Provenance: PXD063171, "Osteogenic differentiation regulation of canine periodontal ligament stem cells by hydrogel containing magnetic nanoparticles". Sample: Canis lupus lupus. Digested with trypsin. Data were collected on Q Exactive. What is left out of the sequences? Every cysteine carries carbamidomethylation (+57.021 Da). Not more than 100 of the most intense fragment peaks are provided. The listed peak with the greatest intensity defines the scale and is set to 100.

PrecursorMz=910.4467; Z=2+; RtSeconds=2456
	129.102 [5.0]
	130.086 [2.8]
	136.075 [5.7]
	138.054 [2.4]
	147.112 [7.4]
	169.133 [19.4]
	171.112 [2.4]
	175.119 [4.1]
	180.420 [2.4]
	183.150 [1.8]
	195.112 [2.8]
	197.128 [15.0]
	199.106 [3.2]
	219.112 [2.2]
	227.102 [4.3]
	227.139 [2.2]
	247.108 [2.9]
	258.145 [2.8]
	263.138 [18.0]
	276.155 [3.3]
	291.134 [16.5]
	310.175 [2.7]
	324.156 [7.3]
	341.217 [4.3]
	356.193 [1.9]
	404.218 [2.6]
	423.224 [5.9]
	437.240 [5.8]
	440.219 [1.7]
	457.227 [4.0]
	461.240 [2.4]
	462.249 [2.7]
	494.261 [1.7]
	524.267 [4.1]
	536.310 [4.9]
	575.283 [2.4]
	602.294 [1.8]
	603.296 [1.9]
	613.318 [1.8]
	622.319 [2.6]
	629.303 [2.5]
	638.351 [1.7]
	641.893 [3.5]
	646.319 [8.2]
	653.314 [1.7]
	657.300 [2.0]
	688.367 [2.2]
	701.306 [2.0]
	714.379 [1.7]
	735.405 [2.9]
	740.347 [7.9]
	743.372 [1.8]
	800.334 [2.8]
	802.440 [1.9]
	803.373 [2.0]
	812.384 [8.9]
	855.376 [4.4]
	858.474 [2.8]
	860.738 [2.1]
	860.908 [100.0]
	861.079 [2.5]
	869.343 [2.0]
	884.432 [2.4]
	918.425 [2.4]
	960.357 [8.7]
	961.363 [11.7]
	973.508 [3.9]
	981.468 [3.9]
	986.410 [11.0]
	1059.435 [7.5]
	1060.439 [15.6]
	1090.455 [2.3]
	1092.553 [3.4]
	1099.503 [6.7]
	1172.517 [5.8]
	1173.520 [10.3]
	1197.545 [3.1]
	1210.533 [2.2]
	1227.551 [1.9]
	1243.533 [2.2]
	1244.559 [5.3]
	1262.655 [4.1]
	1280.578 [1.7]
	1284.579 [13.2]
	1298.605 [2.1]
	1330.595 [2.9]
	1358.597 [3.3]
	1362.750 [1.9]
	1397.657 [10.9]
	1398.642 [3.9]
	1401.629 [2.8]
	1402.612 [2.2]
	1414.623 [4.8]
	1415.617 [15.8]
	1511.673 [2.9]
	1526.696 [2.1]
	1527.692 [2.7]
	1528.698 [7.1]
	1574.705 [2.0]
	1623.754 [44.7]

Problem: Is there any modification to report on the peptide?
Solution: No modifications to list.

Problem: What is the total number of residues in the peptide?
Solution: 16 amino acid residues.

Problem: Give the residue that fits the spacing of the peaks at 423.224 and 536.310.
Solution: The interval measures 113.086 and matches leucine or isoleucine (L/I), residue mass 113.084.

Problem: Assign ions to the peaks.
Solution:
147.11 → y1
276.16 → y2
524.27 → y4
653.31 → y5
740.35 → y6
855.38 → y7
986.41 → y8
1099.50 → y9
1227.55 → y10
1284.58 → y11
1526.70 → y13
1623.75 → y14
812.38 → y14^2+
860.91 → y15^2+
197.13 → b2
423.22 → b4
536.31 → b5
1397.66 → b13
129.10 → y1-H2O
130.09 → y1-NH3
258.15 → y2-H2O
1210.53 → y10-NH3
803.37 → y14-H2O^2+
1527.69 → b14-NH3
169.13 → a2
171.11 → internal-LG
195.11 → internal-PP
199.11 → internal-PE-CO
227.10 → internal-PE
324.16 → internal-PPE
437.24 → internal-PPEL
494.26 → internal-PPELG
622.32 → internal-PPELGQ
638.35 → internal-PELGQI

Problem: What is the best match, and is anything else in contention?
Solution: VPPELGQIMDSETFEK
Estimated probability: 99%

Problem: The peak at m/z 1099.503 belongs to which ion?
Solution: m/z 1099.503 is y9: the last 9 residues (IMDSETFEK), charge 1+.